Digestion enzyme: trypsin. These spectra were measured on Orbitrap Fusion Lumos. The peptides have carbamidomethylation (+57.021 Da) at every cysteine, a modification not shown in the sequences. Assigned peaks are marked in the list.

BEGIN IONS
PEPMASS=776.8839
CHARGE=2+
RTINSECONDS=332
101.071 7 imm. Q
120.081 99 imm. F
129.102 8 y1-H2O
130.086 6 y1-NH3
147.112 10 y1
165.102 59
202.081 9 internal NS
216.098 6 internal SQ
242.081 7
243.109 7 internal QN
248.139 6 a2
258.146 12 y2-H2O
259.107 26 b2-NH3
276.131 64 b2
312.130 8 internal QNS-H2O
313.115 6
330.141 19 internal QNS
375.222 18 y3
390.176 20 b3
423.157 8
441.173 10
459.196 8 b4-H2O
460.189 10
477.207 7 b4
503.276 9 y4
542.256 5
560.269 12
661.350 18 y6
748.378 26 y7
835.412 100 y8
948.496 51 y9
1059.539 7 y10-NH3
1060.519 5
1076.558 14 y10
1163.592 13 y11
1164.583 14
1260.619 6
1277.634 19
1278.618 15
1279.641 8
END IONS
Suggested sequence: FQNSQISSGTQVEK - firm
Modifications: none; Molecular formula: C65H105N19O25; Calculated monoisotopic mass: 1551.7529 Da; Error: +0.2 ppm; Bond coverage: 10 of 13; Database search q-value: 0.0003; Precursor neutral mass: 1551.753 Da; Residues whose order the peaks leave open: F1-Q2, G9-T10, V12-E13